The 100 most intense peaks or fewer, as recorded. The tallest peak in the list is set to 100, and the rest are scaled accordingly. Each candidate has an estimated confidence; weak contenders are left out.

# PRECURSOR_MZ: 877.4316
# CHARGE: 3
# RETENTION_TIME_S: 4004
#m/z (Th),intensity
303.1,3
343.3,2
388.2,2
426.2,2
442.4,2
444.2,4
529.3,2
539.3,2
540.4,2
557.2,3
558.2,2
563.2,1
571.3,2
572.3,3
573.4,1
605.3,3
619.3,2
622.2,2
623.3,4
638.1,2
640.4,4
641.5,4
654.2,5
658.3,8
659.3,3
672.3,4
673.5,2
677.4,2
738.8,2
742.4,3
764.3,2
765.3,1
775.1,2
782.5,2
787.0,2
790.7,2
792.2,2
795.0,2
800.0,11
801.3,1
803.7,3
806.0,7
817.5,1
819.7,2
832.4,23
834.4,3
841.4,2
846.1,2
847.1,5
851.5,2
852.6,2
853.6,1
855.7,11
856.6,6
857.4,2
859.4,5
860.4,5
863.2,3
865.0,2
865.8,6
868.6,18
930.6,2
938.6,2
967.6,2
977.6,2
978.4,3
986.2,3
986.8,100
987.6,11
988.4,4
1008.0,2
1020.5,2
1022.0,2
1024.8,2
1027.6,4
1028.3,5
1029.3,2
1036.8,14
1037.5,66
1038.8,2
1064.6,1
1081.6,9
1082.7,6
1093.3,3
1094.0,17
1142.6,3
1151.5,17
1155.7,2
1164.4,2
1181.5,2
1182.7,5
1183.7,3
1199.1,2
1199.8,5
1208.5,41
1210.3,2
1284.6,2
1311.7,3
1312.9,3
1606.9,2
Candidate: TLNDLTPIVGGTMN(+0.98)TIHSMTNDQR
Probability correct: 85%
Other candidates: TLNDLTPIVGGTMNTIHSMTN(+0.98)DQR 5%
The peaks do not settle the modification site.
Mods: deamidation on N14
Molecular formula: C108H180N32O40S2
Monoisotopic mass: 2629.2476 Da
Mass error: +9.6 ppm
Intensity explained: 60%
Bond coverage: 13 of 23
Neutral mass: 2629.273 Da
Order not fixed by the main ion series: T1-L2, M13-S18, M19-D22, Q23-R24
Matched peaks, assuming the first:
303.1 y2
444.2 b4
557.2 b5
640.4 b6-H2O
658.3 b6
764.3 y6
800.0 y22-H2O 3+
832.4 y15 2+
834.4 y7-NH3
868.6 b8
938.6 y17 2+
986.8 y18 2+
1037.5 y19 2+
1081.6 b11
1082.7 b11 M+1
1094.0 y20 2+
1151.5 y21 2+
1182.7 b12
1183.7 b12 M+1
1208.5 y22 2+
1606.9 y14

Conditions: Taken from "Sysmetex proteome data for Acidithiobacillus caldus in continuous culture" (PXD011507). The sample comes from Acidithiobacillus caldus. The sample: strain: DSM 8584; genome: GCF_000175575.2; setting: axenic continuous culture, 38 °C; medium: Mackintosh basal salt medium with 5 mM potassium tetrathionate, pH 2.0. The enzyme used for digestion was trypsin. Recorded with CID fragmentation (instrument: LTQ Orbitrap Elite). Fragment masses are of low resolution, good to about 0.5 m/z.